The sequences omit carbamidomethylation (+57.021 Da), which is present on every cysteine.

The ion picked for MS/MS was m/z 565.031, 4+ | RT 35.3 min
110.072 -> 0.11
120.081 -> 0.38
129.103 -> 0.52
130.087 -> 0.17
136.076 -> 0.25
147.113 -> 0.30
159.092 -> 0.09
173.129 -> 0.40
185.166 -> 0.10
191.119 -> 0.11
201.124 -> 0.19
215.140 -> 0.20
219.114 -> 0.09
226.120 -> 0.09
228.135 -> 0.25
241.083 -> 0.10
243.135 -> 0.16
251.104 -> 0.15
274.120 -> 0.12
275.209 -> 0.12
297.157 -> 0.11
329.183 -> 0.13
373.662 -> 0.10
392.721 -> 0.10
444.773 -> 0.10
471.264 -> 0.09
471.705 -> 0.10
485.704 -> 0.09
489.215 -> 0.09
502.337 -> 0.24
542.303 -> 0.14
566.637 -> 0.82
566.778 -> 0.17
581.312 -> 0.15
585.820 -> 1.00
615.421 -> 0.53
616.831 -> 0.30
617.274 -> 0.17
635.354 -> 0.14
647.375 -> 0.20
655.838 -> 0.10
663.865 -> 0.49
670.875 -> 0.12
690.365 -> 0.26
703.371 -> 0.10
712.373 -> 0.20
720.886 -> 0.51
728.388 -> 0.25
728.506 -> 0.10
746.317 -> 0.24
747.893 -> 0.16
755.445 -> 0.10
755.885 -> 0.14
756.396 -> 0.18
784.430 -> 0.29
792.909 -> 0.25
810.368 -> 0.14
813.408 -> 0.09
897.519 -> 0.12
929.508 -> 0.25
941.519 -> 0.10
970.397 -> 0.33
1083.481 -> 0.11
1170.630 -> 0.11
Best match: LNTCQEANGVSWLHGEVSKK - 99%
Modified residues: only the fixed ones
Formula: C96H153N29O32S
Intensity explained: 43%
Backbone bonds with an ion: 15 of 19
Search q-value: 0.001
Measured neutral mass: 2256.095 Da
Cleavage: one end was not made by the enzyme
Order taken from the database: L1-N2, G15-S18
Peak assignments: 110.072 -> Imm-H, 129.103 -> y1-H2O, 130.087 -> y1-NH3, 147.113 -> y1, 159.092 -> Imm-W, 228.135 -> b2, 274.120 -> internal-SW, 275.209 -> y2, 329.183 -> b3, 392.721 -> y7^2, 489.215 -> b4, 542.303 -> y9^2, 585.820 -> y10^2, 617.274 -> b5, 635.354 -> y11^2, 647.375 -> y6, 663.865 -> y12^2, 712.373 -> y13-NH3^2, 720.886 -> y13^2, 746.317 -> b6, 747.893 -> y14-NH3^2, 784.430 -> y7, 897.519 -> y8, 1170.630 -> y10

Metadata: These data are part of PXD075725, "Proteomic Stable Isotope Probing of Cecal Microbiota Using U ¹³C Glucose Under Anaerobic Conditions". The sample: organism: mouse cecal microbiota; treatment: 100% U-13C glucose labelling; medium: deoxygenated M9 medium with 0.3 g/L sodium thioglycolate; setting: anaerobic incubation. The enzyme used for digestion was trypsin. The instrument was Orbitrap Fusion Lumos, and the fragmentation method was HCD.